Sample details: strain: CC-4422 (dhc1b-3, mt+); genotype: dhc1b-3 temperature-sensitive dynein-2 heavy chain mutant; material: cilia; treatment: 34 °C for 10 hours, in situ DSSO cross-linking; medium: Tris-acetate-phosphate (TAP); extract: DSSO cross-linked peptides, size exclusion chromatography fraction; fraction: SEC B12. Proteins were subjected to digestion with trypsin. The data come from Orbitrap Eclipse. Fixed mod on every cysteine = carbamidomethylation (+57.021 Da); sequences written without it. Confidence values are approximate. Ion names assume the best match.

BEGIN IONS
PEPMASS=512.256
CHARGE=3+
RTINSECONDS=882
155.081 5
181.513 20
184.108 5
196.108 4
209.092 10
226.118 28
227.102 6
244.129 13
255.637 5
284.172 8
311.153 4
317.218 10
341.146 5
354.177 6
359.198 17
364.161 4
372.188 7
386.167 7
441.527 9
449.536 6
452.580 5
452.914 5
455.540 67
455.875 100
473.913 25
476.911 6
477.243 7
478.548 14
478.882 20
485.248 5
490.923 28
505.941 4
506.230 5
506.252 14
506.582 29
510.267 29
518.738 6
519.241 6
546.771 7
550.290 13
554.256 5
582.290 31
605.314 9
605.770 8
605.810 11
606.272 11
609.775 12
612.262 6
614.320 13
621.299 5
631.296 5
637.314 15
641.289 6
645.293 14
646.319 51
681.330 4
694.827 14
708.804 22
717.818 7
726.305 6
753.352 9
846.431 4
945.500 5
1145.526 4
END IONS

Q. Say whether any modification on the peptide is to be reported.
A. Yes. Reportable: oxidation on M5.

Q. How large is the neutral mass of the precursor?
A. It is 1533.746 Da, since (m/z − 1.00728) × 3 gives that value.

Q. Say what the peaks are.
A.
ion	m/z
y3	317.218
y6++	359.198
y7	846.431
y8	945.500
y9++	546.771
y10++	582.290
y11++	646.319
y12+++	473.913
b2	244.129
b3	372.188
b10++	609.775
b11++	645.293
b12++	694.827
y10-CH4SO++	550.290
y11-CH4SO++	614.320
y11-H2O++	637.314
b2-H2O	226.118
b2-NH3	227.102
b3-H2O	354.177
precursor-CH4SO+++	490.923
precursor-H2O+++	506.252
precursor-NH3+++	506.582

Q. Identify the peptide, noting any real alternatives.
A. DKQAM(+15.99)VEERDAVK
Confidence: 99%